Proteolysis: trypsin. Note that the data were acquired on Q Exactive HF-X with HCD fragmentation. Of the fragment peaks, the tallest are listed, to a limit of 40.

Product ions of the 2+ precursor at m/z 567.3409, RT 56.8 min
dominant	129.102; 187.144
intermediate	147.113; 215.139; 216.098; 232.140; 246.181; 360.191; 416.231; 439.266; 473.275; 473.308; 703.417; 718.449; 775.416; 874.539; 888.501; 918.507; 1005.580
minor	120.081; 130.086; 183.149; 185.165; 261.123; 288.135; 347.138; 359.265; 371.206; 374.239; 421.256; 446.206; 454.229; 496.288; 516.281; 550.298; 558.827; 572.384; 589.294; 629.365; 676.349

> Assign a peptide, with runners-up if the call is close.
{"KMGVPYVIVK": 0.99}

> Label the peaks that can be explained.
147.113 y1
246.181 y2
359.265 y3
718.449 y6
874.539 y8
1005.580 y9
416.231 b4
676.349 b6
775.416 b7
888.501 b8
129.102 y1-H2O
130.086 y1-NH3
558.827 prec-NH3²⁺
288.135 int MGV
360.191 int VPY
473.275 int PYVI
Probable second peptide in the scan: TISQMVVQVK, 2+, precursor 566.82. Ions: b2 215.139, y3 374.239, y4 473.308, y6 703.417, y8 918.507